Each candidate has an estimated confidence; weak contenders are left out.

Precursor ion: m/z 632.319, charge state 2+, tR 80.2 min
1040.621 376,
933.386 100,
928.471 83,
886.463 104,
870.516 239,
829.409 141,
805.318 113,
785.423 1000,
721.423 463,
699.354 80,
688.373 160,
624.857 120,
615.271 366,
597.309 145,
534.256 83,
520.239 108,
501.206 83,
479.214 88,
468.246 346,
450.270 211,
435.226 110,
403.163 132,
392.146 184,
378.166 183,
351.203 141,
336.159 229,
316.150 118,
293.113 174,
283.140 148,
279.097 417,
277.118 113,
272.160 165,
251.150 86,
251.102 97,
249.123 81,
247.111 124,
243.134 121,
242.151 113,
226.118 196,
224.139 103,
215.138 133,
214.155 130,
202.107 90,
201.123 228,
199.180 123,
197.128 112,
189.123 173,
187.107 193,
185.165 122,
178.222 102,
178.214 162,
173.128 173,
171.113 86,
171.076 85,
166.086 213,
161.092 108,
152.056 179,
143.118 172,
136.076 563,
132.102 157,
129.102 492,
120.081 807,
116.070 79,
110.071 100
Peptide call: YDVTPPGVVM(ox)GL
Estimated confidence: very high, 99%
Next best: -
Explained intensity: 40%
Backbone bonds with an ion: 8 of 11
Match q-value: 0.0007
Source protein: Lon protease homolog, mitochondrial (LONP1, P36776)
Taxon: Homo sapiens
Measured neutral mass: 1262.623 Da
Residues whose order the peaks leave open: Y1-D2, P6-V8
Annotation:
1040.621 376 [unassigned],
933.386 100 [unassigned],
928.471 83 [b9],
886.463 104 [y9],
870.516 239 [unassigned],
829.409 141 [b8],
805.318 113 [unassigned],
785.423 1000 [y8],
721.423 463 [y8-CH4SO],
699.354 80 [unassigned],
688.373 160 [y7],
624.857 120 [unassigned],
615.271 366 [unassigned],
597.309 145 [int PPGVVM(ox)],
534.256 83 [unassigned],
520.239 108 [unassigned],
501.206 83 [unassigned],
479.214 88 [b4],
468.246 346 [unassigned],
450.270 211 [int PPGVV],
435.226 110 [y4],
403.163 132 [unassigned],
392.146 184 [unassigned],
378.166 183 [b3],
351.203 141 [int PPGV],
336.159 229 [y3],
316.150 118 [int DVT],
293.113 174 [unassigned],
283.140 148 [unassigned],
279.097 417 [b2],
277.118 113 [unassigned],
272.160 165 [y3-CH4SO],
251.150 86 [unassigned],
251.102 97 [a2],
249.123 81 [unassigned],
247.111 124 [unassigned],
243.134 121 [unassigned],
242.151 113 [unassigned],
226.118 196 [unassigned],
224.139 103 [unassigned],
215.138 133 [unassigned],
214.155 130 [unassigned],
202.107 90 [unassigned],
201.123 228 [unassigned],
199.180 123 [unassigned],
197.128 112 [unassigned],
189.123 173 [y2],
187.107 193 [unassigned],
185.165 122 [unassigned],
178.222 102 [unassigned],
178.214 162 [unassigned],
173.128 173 [unassigned],
171.113 86 [y2-H2O],
171.076 85 [unassigned],
166.086 213 [unassigned],
161.092 108 [unassigned],
152.056 179 [unassigned],
143.118 172 [unassigned],
136.076 563 [imm(Y)],
132.102 157 [y1],
129.102 492 [unassigned],
120.081 807 [unassigned],
116.070 79 [unassigned],
110.071 100 [unassigned]

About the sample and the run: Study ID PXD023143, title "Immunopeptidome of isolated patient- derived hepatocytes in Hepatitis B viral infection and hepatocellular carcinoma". The sample comes from Homo sapiens. The sample: extract: HLA-I bound peptides (immunoprecipitation). The peptides were not produced by a protease digestion step. Recorded with HCD fragmentation (instrument: Orbitrap Fusion Lumos).